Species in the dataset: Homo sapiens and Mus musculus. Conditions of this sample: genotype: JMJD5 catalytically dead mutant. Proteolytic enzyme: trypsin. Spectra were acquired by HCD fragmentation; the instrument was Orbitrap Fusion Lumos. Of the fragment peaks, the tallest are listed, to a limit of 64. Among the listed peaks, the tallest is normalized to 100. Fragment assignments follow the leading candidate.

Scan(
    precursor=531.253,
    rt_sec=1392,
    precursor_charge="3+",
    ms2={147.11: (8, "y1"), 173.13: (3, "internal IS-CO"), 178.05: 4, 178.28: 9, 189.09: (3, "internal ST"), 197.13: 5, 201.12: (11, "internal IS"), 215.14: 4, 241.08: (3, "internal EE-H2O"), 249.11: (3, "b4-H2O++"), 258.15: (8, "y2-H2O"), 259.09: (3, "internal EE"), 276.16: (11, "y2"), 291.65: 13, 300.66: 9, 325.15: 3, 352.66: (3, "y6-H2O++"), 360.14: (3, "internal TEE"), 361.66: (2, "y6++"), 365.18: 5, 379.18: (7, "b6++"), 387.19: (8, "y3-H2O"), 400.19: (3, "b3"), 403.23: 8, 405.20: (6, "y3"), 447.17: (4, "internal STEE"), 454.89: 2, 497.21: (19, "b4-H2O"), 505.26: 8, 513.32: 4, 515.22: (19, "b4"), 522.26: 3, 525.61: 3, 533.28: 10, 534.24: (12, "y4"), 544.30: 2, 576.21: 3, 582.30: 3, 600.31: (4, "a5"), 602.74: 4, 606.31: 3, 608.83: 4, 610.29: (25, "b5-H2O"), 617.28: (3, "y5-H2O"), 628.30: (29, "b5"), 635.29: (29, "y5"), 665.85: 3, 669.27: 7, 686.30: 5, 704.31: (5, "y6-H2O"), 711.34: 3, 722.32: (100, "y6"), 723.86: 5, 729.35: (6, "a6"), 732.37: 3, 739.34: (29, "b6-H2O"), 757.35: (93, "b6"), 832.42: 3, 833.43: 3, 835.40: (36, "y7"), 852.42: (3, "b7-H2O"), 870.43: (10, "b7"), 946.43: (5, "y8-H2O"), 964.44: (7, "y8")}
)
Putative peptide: ENRDIEISTEEEK 99%
Modified residues: none
Theoretical neutral mass: 1590.7373 Da
Cleavages seen: 10 of 12
Neutral mass: 1590.737 Da
Order not fixed by the main ion series: E1-R3